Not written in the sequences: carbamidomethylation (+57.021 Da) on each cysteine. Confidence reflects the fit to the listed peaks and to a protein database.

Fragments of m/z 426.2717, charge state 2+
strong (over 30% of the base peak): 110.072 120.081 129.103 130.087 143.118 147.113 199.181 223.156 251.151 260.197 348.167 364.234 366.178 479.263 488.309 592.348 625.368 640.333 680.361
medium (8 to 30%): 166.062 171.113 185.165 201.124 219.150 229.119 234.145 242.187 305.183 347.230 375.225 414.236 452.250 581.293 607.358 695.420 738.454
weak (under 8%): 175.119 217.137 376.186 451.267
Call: IIHLDLK
Certainty: 0.95
Modified residues: none
Calculated monoisotopic mass: 850.5276 Da
Precursor neutral mass: 850.529 Da
Stretches of unproven order: none
Peak identities: imm H (110.072), y1-H2O (129.103), y1-NH3 (130.087), y1 (147.113), a2 (199.181), internal LD-CO (201.124), internal IH-CO (223.156), internal LD (229.119), y2-H2O (242.187), internal IH (251.151), y2 (260.197), b3 (364.234), internal HLD (366.178), y3 (375.225), internal IHLD (479.263), y4 (488.309), b5 (592.348), y5-H2O (607.358), y5 (625.368), y6 (738.454)

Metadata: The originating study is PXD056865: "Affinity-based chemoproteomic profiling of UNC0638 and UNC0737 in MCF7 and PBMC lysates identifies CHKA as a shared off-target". The sample was obtained from Homo sapiens. Experimental condition: strain: MCF7; material: whole cell lysate; extract: affinity pull-down on immobilised UNC0965 (biotinylated UNC0638). Protease: trypsin. What were the spectra measured on? Q Exactive. Peaks come from MaxQuant's processed lists, in which most multiply charged fragments are given as 1+.